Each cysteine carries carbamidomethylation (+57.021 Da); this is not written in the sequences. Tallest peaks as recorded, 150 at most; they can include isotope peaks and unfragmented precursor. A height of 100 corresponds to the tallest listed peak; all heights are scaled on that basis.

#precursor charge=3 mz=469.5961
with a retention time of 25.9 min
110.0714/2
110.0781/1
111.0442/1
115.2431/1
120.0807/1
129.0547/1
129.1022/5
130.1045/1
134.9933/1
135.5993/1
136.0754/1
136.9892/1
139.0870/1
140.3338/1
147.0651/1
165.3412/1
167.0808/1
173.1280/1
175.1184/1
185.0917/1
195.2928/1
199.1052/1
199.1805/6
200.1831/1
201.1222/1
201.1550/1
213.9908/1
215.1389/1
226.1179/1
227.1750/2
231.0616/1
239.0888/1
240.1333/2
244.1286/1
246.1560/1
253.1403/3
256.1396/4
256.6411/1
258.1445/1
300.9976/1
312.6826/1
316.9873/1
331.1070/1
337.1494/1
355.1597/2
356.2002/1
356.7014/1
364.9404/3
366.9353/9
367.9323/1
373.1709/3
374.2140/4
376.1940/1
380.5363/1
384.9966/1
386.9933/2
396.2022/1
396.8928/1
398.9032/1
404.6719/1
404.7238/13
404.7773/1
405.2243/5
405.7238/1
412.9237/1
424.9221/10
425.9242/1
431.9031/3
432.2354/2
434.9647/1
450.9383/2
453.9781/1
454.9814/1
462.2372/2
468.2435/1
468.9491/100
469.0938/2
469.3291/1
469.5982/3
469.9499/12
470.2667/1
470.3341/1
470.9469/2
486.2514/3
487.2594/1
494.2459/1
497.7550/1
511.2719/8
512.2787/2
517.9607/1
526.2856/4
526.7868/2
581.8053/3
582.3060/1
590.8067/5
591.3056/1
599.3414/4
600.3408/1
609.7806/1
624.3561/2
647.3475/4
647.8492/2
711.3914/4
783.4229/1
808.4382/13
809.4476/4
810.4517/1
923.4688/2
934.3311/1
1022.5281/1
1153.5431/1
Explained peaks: y1 +R at 175.1184, y2 +A at 246.1560, y3 +Q at 374.2140, y4 +H at 511.2719, y4(2+) at 256.1396, y5 +I at 624.3561, y5(2+) at 312.6826, y6 +S at 711.3914, y6(2+) at 356.2002, y7 +P at 808.4382, y7(2+) at 404.7238, y8 +D at 923.4688, y8(2+) at 462.2372, y9(2+) +K at 526.2856, y10(2+) +E at 590.8067, y11(2+) +L at 647.3475, y11(3+) at 431.9031, b2 +IL at 227.1750, b5 +EKD at 599.3414, b7 +PS at 783.4229, y4-NH3 at 494.2459, y10-H2O(2+) at 581.8053, a2 at 199.1805, p(3+) at 469.5982, internal PS-H2O at 167.0808, internal SI-CO at 173.1280, internal PS at 185.0917, internal SI at 201.1222, internal EK-H2O at 240.1333, internal KD at 244.1286, internal EK at 258.1445, internal EKD-H2O at 355.1597, internal EKD at 373.1709, internal LEKD at 486.2514, H immonium at 110.0714, a2 13C at 200.1831, y4(2+) 13C at 256.6411, y6(2+) 13C at 356.7014, y7(2+) 13C at 405.2243, y7(2+) 13C2 at 405.7238, y11(3+) 13C at 432.2354, internal LEKD 13C at 487.2594, y4 13C at 512.2787, y9(2+) 13C at 526.7868, y10-H2O(2+) 13C at 582.3060, y10(2+) 13C at 591.3056, b5 13C at 600.3408, y11(2+) 13C at 647.8492, y7 13C at 809.4476, y7 13C2 at 810.4517
Possible identities:
1. ILEKDPSIHQAR (prob. 0.99)
Modified residues: none
Protein match: Tetratricopeptide repeat protein 1 (TTC1, Q99614)
Protein positions: 215-226
Species: Homo sapiens
Neutral mass: 1405.766 Da
Order not fixed by the main ion series: none

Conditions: This sample is of Homo sapiens origin. Fragmentation mode: HCD.